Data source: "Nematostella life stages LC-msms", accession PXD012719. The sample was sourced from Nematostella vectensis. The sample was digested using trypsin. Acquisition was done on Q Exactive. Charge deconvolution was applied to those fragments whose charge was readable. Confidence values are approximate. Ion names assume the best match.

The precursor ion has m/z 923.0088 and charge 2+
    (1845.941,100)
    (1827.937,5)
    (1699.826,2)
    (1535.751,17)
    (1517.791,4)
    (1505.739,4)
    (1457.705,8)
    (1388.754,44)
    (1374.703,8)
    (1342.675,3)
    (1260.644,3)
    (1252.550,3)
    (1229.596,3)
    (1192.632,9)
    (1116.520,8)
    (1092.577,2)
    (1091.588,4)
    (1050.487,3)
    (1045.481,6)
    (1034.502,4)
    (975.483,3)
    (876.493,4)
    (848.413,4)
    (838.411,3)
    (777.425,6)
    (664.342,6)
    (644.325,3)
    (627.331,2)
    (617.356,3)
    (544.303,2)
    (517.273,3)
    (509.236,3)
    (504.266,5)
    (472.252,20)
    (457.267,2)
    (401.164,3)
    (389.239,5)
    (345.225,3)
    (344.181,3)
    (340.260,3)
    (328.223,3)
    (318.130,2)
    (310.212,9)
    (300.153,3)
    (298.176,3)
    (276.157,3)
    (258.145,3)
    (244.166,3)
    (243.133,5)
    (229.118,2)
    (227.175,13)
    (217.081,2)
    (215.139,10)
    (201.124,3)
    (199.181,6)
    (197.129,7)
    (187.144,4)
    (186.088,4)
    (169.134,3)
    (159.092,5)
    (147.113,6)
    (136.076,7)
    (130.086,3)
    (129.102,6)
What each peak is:
- 345.225: y3
- 517.273: y5
- 664.342: y6
- 777.425: y7
- 876.493: y8
- 1091.588: y10
- 1192.632: y11
- 1388.754: y13
- 1517.791: y14
- 215.139: b2
- 328.223: b3
- 457.267: b4
- 197.129: b2-H2O
- 310.212: b3-H2O
- 187.144: a2
- 298.176: int PVT
- 344.181: int TIE
Leading candidate: ITIEPVTSQVIFGDVAR 99%
Mods: none
Elemental formula: C83H137N21O26
Monoisotopic mass: 1844.0044 Da
Precursor error: -0.7 ppm
Bonds covered: 10 of 16
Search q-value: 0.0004
Source protein: Neogenin/DCC (A0A0A7LUI7)
Location: 136-152
Precursor neutral mass: 1844.003 Da
Residues the ladder does not order: I1-T2, P5-V6, S8-Q9, G13-D14, V15-R17